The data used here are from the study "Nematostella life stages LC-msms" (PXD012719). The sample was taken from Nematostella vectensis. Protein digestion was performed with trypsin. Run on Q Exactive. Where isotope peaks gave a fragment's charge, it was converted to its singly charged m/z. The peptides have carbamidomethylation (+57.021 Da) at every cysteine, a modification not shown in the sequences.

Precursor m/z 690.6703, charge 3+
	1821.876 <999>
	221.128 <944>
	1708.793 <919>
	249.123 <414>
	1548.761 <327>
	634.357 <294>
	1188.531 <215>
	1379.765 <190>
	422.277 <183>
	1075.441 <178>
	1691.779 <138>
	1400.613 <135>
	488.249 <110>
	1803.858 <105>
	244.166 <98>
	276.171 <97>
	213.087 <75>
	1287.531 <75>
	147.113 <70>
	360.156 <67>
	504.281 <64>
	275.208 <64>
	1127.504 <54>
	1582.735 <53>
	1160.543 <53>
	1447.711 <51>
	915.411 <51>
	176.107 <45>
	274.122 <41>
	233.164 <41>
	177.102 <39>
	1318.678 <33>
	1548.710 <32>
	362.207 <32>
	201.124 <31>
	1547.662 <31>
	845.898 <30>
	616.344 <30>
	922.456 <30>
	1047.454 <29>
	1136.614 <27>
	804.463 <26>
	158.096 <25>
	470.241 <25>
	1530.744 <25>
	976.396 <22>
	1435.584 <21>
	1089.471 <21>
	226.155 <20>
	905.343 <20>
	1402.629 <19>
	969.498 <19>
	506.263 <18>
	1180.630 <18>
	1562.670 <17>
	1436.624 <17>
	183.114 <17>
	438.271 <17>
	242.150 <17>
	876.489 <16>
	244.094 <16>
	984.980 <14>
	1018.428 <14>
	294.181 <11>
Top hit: TFICTENERDAVPDFKK [firm]
PTMs: only the fixed ones
Formula: C90H140N24O30S
Theoretical neutral mass: 2068.9888 Da
Mass error: +0.1 ppm
Cleavages seen: 11 of 16
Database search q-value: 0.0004
From protein: phosphoenolpyruvate carboxykinase (GTP) (NEMVEDRAFT_v1g103590, A7S418)
Protein positions: 85-101
Marked peaks: y1 (147.113) | int(PD) (213.087) | a2 (221.128) | int(EN) (244.094) | b2 (249.123) | int(IC) (274.122) | y2 (275.208) | int(FK) (276.171) | int(PDF) (360.156) | b3 (362.207) | y3 (422.277) | int(PDFK) (488.249) | y5-18 (616.344) | y5 (634.357) | y7 (804.463) | y14-18(2+) (845.898) | y16(2+) (984.980) | y11 (1318.678) | y12 (1447.711) | y13-18 (1530.744) | y13 (1548.761) | y14-17 (1691.779) | y14 (1708.793) | y15-18 (1803.858) | y15 (1821.876)